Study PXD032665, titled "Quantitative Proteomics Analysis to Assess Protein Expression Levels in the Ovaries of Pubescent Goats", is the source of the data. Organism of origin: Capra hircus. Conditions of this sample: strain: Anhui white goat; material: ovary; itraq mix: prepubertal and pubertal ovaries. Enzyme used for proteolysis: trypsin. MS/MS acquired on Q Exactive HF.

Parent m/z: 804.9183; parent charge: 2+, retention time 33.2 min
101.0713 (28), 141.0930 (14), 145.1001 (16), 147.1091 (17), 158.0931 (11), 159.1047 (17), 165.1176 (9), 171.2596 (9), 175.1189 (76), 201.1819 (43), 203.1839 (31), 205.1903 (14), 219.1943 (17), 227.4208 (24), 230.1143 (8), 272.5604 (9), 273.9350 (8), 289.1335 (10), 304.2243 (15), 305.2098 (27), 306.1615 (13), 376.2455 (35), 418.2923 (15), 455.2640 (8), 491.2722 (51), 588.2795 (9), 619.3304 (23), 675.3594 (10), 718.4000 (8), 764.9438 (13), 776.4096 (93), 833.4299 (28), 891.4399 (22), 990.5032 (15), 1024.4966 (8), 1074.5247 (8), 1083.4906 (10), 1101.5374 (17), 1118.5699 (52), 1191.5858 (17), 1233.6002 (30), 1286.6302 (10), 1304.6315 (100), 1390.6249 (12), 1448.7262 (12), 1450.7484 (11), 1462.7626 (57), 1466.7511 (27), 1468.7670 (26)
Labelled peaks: Q immonium at 101.0713; y1-NH3 at 158.0931; y1 at 175.1189; int(TQ) at 230.1143; y2-NH3 at 289.1335; intact tag at 305.2098; y2 at 306.1615; b1 at 376.2455; b2 at 491.2722; b3 at 619.3304; y5 at 675.3594; b4 at 718.4000; y6 at 776.4096; b5 at 833.4299; y7 at 891.4399; y8 at 990.5032; y9-NH3 at 1101.5374; y9 at 1118.5699; y10 at 1233.6002; b9-NH3 at 1286.6302
Leading candidate: [iTRAQ8plex]-ADQVDTQQLMR, probability 99%
Mods: an iTRAQ 8-plex tag on the N-terminus | Theoretical neutral mass: 1607.8244 Da | Backbone bonds with an ion: 8 of 10 | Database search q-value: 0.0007 | Neutral mass: 1607.822 Da | Order not fixed by the main ion series: Q7-L9